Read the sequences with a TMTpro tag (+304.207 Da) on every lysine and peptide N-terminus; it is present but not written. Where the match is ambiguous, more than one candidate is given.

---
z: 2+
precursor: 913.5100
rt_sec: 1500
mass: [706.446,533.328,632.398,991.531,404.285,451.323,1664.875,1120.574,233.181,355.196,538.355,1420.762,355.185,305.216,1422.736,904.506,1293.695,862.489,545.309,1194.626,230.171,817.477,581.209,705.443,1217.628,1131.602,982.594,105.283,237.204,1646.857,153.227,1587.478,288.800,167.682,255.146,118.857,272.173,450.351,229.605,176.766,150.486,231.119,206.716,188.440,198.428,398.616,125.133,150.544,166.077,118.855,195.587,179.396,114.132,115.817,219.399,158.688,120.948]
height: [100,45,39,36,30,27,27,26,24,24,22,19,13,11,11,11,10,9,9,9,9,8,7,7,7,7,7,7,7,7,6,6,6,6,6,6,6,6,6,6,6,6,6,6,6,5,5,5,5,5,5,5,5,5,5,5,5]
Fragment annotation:
ion	m/z
y1	451.323
y2	538.355
y4	706.446
y8	1194.626
y9	1293.695
y10	1422.736
b1	404.285
b2	533.328
b3	632.398
b5	862.489
b6	991.531
b7	1120.574
b8	1217.628
y5-18	817.477
precursor-18^2+	904.506
tag ion	305.216
Peptide: VEVTEEEPASK (prob. 99%)
Modified residues: only the fixed ones
Precursor mass error: +4.8 ppm
Intensity explained: 55%
Backbone bonds with an ion: 9 of 10
Protein's organism: Mus musculus
Order taken from the database: T4-E5

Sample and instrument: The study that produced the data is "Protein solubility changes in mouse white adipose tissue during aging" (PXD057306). Biological source: Mus musculus. Recorded for this sample: run type: fraction series; material: white adipose tissue; fraction: basic pH reverse phase fraction 12. Proteins were proteolysed with trypsin. Acquired on Q Exactive HF with HCD.